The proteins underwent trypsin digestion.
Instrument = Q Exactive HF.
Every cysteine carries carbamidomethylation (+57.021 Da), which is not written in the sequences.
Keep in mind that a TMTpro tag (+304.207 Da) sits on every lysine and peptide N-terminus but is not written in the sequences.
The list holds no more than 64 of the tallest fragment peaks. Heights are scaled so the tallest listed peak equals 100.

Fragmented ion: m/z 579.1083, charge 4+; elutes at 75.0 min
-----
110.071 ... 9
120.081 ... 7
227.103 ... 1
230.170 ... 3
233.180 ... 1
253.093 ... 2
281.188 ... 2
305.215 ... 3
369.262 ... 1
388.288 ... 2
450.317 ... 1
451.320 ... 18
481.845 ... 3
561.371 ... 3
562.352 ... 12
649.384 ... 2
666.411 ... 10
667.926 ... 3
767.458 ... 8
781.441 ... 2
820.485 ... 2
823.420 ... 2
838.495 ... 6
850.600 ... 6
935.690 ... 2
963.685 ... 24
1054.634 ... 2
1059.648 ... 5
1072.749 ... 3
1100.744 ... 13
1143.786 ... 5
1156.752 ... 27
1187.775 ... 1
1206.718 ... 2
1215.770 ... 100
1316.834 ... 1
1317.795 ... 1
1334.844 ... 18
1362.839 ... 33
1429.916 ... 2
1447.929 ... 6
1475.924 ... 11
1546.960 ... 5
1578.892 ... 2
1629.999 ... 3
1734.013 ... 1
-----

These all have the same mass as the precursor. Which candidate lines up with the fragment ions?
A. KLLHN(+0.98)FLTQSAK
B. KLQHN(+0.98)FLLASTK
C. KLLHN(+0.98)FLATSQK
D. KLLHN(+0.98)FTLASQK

Answer C: KLLHN(+0.98)FLATSQK.

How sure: almost certain, 99%
Peak assignments:
110.07: imm(H)
120.08: imm(F)
253.09: HN(+0.98) internal
305.22: whole tag
369.26: b1^2
451.32: y1
561.37: y2-H2O
562.35: y2-NH3
649.38: y3-NH3
666.41: y3
767.46: y4
820.49: y5-H2O
838.50: y5
850.60: b2
935.69: a3
963.69: b3
1072.75: a4
1100.74: b4
1187.78: a5
1215.77: b5
1334.84: a6
1362.84: b6
1447.93: a7
1475.92: b7
1546.96: b8
1630.00: b9-H2O